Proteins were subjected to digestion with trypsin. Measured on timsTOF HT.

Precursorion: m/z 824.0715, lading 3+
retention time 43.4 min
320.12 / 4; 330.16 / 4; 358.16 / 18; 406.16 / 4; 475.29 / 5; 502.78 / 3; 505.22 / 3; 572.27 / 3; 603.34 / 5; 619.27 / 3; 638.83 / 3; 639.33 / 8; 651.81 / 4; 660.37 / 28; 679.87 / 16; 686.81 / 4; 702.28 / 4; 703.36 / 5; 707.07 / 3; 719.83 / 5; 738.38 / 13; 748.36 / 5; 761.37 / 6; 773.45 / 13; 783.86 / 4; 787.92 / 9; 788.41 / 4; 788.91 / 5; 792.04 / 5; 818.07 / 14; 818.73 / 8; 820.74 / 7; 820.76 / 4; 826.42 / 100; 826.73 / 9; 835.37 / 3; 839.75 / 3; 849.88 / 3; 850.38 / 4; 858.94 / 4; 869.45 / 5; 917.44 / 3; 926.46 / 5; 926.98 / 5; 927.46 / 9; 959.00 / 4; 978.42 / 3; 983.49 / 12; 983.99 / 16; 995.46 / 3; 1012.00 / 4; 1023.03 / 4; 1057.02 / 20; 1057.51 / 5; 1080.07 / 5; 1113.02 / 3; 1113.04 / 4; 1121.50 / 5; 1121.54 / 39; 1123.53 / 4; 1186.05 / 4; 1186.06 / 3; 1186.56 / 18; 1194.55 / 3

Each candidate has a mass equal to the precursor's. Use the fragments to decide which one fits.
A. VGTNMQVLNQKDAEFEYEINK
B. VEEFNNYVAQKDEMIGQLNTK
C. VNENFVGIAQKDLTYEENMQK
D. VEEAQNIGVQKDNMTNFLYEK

B (VEEFNNYVAQKDEMIGQLNTK). How many b and y ions does each candidate match? 1 for A, 19 for B, 1 for C and 4 for D.

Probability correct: 99%
Peak identities: y4 (475.29); y5 (603.34); y6 (660.37); y7 (773.45); y11++ (638.83); y13++ (738.38); y14++ (787.92); y15++ (869.45); y16++ (926.46); y17++ (983.49); y18++ (1057.02); y19++ (1121.54); y20++ (1186.06); b3 (358.16); b4 (505.22); b5 (619.27); b8 (995.46); b10 (1194.55); b13++ (783.86); y19-NH3++ (1113.02); b8-NH3 (978.42); a3 (330.16); precursor-H2O+++ (818.07); EEF internal (406.16); y17++ M+1 (983.99)